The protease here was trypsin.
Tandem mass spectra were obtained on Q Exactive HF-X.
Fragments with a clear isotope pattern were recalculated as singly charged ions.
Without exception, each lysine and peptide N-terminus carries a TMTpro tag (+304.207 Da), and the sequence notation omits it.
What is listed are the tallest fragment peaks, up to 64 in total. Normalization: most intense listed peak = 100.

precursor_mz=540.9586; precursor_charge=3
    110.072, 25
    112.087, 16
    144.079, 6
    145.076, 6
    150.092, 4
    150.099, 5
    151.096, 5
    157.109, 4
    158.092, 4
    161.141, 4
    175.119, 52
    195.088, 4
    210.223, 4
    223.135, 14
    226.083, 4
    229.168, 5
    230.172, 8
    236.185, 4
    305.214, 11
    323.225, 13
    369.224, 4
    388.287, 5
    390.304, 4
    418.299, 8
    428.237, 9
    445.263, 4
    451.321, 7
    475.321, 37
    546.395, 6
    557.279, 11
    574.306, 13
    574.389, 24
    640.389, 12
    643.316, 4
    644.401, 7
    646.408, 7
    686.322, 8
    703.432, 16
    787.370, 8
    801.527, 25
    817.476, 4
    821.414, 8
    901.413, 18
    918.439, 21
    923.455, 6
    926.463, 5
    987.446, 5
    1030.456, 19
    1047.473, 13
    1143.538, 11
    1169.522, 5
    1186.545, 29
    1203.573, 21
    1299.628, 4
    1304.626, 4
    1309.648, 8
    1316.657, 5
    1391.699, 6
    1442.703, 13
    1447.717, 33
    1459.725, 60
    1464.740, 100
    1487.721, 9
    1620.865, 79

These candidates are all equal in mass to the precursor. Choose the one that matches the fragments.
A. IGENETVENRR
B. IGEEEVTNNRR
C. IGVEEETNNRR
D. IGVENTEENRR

IGVENTEENRR, candidate D.

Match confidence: very high
Peak identities:
ion	m/z
y1	175.119
y3	445.263
y3²⁺	223.135
y4	574.306
y7	918.439
y8	1047.473
y10	1203.573
b1	418.299
b2	475.321
b3	574.389
b4	703.432
b5	817.476
y1-H2O	157.109
y1-NH3	158.092
y3-NH3	428.237
y4-NH3	557.279
y5-NH3	686.322
y6-NH3	787.370
y7-NH3	901.413
y8-NH3	1030.456
y10-NH3	1186.545
a1	390.304
a3	546.395
prec	1620.865
Imm-R-NH3	112.087
cleaved tag	305.214